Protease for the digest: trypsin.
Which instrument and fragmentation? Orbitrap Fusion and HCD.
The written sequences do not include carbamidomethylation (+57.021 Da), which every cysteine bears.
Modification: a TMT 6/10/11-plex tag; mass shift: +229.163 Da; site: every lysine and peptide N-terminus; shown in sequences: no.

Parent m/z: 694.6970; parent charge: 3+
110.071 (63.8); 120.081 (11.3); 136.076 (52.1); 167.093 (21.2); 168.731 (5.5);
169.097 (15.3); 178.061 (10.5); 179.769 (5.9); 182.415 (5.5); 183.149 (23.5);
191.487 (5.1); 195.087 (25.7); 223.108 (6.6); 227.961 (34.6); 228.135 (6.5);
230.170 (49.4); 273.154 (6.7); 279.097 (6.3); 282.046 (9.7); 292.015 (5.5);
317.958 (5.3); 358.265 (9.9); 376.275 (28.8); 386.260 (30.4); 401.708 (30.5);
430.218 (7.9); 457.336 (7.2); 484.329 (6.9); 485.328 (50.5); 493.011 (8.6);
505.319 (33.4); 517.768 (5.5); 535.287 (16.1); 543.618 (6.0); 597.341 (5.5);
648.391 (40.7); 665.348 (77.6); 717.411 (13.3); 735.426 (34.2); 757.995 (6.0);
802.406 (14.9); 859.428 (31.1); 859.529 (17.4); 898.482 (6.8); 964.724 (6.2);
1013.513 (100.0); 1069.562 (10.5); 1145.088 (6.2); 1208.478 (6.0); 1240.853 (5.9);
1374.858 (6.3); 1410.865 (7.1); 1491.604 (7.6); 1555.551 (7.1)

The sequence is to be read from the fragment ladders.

Taking the precursor at m/z 694.6970 with its charge of 3+, we get a neutral mass of 2081.069 Da.

Beginning at water plus a proton (19.018), read the y ions from the C-terminus:
y1 376.275: +357.257 = K(+229.16)
y2 505.319: +129.044 = E
y3 665.348: +160.029 = C(+57.02)
y4 802.406: +137.058 = H
y5 859.428: +57.022 = G
y7 1069.562: +210.134 = a gap that fits L/I + P (order open)
From the last y ion up to MH+: 1012.51 = residues left unassigned

b ladder, starting at 1.007 for a proton, read from the N-terminus:
b? 386.260: +385.253 = a gap that fits R, or G + V, after taking off the terminal +229.16 (order open)
b? 485.328: +99.068 = V
b? 648.391: +163.063 = Y
b? 735.426: +87.035 = S
b? 898.482: +163.056 = Y
b? 1013.513: +115.031 = D

Combined: (385.253 Da)VYSYD(210.134 Da)GHCEK. These steps give only the mass of each gap.

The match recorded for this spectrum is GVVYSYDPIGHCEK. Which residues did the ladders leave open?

The gap of 385.253 is [+229.1629]-GV, calculated 385.253.
The gap of 210.134 is PI, calculated 210.137.
Whole peptide: calculated 2081.066 Da, measured 2081.069.

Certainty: very high, 99%
Annotated peaks: 376.275 = y1 | 505.319 = y2 | 665.348 = y3 | 802.406 = y4 | 401.708 = y4 2+ | 859.428 = y5 | 430.218 = y5 2+ | 1069.562 = y7 | 535.287 = y7 2+ | 386.260 = b2 | 485.328 = b3 | 648.391 = b4 | 735.426 = b5 | 898.482 = b6 | 1013.513 = b7 | 717.411 = b5-H2O | 358.265 = a2 | 457.336 = a3 | 167.093 = int GH-CO | 195.087 = int GH | 279.097 = int YD | 110.071 = H immonium | 136.076 = Y immonium | 230.170 = tag ion